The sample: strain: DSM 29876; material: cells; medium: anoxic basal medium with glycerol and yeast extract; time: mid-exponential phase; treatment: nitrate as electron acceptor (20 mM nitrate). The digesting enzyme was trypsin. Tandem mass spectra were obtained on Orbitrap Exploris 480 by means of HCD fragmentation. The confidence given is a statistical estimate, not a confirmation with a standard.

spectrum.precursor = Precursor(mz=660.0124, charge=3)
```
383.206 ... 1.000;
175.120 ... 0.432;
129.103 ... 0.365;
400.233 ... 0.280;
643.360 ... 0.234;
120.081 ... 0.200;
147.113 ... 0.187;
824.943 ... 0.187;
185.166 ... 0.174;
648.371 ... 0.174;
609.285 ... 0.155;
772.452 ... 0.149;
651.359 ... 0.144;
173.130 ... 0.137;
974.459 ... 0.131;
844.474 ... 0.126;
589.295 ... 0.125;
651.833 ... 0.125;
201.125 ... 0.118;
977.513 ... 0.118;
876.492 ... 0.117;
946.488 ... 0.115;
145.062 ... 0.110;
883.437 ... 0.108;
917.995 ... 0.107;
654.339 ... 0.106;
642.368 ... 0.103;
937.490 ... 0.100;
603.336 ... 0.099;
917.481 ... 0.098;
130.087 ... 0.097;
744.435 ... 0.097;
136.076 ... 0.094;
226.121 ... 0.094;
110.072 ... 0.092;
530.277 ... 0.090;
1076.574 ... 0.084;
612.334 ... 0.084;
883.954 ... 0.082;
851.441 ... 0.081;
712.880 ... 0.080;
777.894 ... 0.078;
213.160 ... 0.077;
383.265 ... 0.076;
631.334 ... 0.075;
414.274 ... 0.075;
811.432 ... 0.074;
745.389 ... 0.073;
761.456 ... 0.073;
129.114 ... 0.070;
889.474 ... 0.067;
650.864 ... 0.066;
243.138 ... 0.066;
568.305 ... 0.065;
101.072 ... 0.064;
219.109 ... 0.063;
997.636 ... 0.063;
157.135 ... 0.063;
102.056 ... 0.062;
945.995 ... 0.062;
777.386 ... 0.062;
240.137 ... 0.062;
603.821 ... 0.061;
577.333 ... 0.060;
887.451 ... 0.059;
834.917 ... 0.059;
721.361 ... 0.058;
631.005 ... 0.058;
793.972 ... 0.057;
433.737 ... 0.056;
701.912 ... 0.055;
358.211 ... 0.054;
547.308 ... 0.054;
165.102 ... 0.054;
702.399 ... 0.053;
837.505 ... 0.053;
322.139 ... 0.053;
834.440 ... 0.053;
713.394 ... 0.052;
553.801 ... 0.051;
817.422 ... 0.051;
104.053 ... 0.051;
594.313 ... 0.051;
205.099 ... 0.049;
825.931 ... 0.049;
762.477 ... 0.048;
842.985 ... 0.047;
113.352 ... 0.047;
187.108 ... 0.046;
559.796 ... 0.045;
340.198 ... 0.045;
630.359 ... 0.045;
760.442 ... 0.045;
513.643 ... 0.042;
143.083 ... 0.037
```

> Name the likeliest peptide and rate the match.
SGGQMDRIEKDIAYGPLK
Estimated confidence: 0.99
Alternative assignments: nothing close

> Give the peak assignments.
101.07 Imm-Q, 102.06 Imm-E, 104.05 Imm-M, 129.10 y1-H2O, 129.11 Imm-R, 130.09 y1-NH3, 136.08 Imm-Y, 145.06 b2, 147.11 y1, 414.27 y4, 577.33 y5, 609.29 b11 2+, 631.33 y6-NH3, 648.37 y6, 654.34 p-NH3 3+, 701.91 y12 2+, 744.44 y7-NH3, 761.46 y7, 824.94 y14 2+, 876.49 y8, 917.48 y16 2+, 937.49 y17-NH3 2+, 946.00 y17 2+

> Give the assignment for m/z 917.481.
That's y16 2+ at m/z 917.481, in other words the last 16 residues (GQMDRIEKDIAYGPLK), charge 2+.